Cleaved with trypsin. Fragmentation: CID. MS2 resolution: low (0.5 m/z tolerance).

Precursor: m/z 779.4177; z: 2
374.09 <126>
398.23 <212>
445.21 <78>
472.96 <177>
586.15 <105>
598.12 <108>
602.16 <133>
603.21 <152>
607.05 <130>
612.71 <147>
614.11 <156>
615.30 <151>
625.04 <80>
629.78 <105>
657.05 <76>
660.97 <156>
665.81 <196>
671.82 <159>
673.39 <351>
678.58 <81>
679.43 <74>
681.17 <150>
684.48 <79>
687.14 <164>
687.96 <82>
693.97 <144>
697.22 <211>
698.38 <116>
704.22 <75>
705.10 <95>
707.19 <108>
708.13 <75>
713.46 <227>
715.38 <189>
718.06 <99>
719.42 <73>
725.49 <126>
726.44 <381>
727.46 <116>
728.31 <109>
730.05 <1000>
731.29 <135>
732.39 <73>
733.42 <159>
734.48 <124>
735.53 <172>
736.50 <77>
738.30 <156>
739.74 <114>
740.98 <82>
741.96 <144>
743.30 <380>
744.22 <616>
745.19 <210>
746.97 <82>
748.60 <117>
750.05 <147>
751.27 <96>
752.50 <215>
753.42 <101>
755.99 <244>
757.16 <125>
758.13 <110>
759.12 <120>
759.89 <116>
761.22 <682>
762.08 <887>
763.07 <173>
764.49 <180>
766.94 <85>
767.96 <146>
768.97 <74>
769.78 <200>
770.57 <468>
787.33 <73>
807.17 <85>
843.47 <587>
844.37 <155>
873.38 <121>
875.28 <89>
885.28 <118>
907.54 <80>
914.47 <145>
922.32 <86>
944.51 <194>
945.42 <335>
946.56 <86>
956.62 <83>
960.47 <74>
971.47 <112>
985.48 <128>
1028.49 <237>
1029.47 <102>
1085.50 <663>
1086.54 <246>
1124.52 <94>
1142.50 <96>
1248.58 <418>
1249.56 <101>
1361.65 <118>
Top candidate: VPLYGGGAGLSSTPGPK [99%]
Modifications: none; Precursor mass error: +0.6 ppm; Share of listed intensity explained: 29%; Bond coverage: 10 of 16; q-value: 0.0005
Fragment matches:
398.23 → y4
673.39 → y7
843.47 → y9
914.47 → y10
971.47 → y11
1028.49 → y12
1085.50 → y13
1248.58 → y14
625.04 → y14^2
1361.65 → y15
730.05 → y16^2
715.38 → b8
445.21 → a4
770.57 → precursor-18^2
844.37 → y9 13C
1029.47 → y12 13C
1086.54 → y13 13C
1249.56 → y14 13C